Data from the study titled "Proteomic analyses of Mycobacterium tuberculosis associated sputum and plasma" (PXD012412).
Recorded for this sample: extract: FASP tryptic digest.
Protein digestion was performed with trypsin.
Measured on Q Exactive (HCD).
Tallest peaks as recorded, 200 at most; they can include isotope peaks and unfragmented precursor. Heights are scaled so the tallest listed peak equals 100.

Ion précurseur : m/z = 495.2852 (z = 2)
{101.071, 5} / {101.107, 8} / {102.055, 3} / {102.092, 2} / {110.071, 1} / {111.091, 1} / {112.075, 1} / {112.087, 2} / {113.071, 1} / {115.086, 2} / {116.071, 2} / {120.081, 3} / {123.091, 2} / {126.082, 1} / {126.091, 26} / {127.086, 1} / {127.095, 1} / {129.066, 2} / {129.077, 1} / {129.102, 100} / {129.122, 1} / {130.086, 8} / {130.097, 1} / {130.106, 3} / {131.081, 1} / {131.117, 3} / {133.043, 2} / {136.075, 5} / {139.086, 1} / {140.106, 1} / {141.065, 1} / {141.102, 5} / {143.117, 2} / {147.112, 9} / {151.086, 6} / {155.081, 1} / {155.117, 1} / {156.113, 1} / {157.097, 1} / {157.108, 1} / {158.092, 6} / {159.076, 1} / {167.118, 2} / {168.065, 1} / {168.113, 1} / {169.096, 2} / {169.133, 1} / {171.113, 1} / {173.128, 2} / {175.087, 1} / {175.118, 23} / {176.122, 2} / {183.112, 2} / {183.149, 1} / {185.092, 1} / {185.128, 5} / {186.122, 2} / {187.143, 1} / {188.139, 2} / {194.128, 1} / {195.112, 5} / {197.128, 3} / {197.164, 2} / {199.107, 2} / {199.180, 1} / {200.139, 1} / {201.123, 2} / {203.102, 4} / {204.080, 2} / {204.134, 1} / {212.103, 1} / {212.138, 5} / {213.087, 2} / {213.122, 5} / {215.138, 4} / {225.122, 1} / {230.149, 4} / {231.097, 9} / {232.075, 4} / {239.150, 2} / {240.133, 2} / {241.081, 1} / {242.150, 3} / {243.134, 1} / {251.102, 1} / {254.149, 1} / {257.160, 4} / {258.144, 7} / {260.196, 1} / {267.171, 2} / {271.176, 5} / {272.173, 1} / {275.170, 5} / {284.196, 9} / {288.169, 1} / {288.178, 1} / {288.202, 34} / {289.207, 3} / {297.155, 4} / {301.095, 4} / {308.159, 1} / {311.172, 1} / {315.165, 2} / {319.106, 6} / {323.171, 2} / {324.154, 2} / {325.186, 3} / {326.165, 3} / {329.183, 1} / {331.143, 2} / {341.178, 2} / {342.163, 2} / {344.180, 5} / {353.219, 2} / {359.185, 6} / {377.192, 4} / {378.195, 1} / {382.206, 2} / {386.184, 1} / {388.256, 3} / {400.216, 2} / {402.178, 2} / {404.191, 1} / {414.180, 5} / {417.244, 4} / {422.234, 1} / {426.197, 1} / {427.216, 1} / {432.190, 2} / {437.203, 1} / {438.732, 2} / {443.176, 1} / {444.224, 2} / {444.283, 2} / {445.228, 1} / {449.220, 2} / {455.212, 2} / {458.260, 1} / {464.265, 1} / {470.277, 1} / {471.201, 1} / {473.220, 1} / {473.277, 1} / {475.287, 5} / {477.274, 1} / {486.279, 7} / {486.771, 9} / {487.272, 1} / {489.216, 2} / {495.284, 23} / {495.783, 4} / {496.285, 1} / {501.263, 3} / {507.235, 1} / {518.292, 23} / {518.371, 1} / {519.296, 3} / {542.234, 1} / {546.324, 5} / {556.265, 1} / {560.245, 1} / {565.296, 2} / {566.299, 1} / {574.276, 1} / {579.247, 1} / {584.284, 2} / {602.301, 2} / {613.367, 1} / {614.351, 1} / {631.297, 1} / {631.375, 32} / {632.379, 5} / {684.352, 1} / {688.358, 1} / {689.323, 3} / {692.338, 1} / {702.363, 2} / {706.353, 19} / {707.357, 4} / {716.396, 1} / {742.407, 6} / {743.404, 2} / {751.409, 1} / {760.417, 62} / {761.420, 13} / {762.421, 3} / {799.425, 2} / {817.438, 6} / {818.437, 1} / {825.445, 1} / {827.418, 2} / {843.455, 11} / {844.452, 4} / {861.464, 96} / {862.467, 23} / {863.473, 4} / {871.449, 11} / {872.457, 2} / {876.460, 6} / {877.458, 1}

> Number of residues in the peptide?
Its length is 8 residues.

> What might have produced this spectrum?
KTEITELR, probability 99%

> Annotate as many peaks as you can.
175.118 is y1 | 288.202 is y2 | 417.244 is y3 | 518.292 is y4 | 631.375 is y5 | 760.417 is y6 | 861.464 is y7 | 230.149 is b2 | 702.363 is b6 | 157.108 is y1-H2O | 158.092 is y1-NH3 | 271.176 is y2-NH3 | 400.216 is y3-NH3 | 501.263 is y4-NH3 | 613.367 is y5-H2O | 614.351 is y5-NH3 | 742.407 is y6-H2O | 843.455 is y7-H2O | 422.234 is y7-H2O(2+) | 212.138 is b2-H2O | 213.122 is b2-NH3 | 341.178 is b3-H2O | 342.163 is b3-NH3 | 684.352 is b6-H2O | 101.107 is a1 | 486.279 is precursor-H2O(2+) | 486.771 is precursor-NH3(2+) | 495.284 is precursor(2+) | 187.143 is int(IT-CO) | 197.128 is int(IT-H2O) | 203.102 is int(TE-CO) | 213.087 is int(TE-H2O) | 215.138 is int(IT) | 225.122 is int(EI-H2O) | 231.097 is int(TE) | 243.134 is int(EI) | 344.180 is int(TEI) | 445.228 is int(TEIT) | 473.220 is int(EITE) | 102.055 is immonium E | 112.087 is immonium R-NH3 | 176.122 is y1 13C | 289.207 is y2 13C | 487.272 is precursor-NH3(2+) 13C | 495.783 is precursor(2+) 13C | 496.285 is precursor(2+) 13C2 | 519.296 is y4 13C | 632.379 is y5 13C | 743.404 is y6-H2O 13C | 761.420 is y6 13C | 762.421 is y6 13C2 | 844.452 is y7-H2O 13C | 862.467 is y7 13C | 863.473 is y7 13C2

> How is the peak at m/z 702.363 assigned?
The ion at m/z 702.363 is b6, corresponding to the first 6 residues (KTEITE), charge 1+.

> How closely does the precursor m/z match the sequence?
Theoretical m/z = 495.2849, thus error = +0.5 ppm.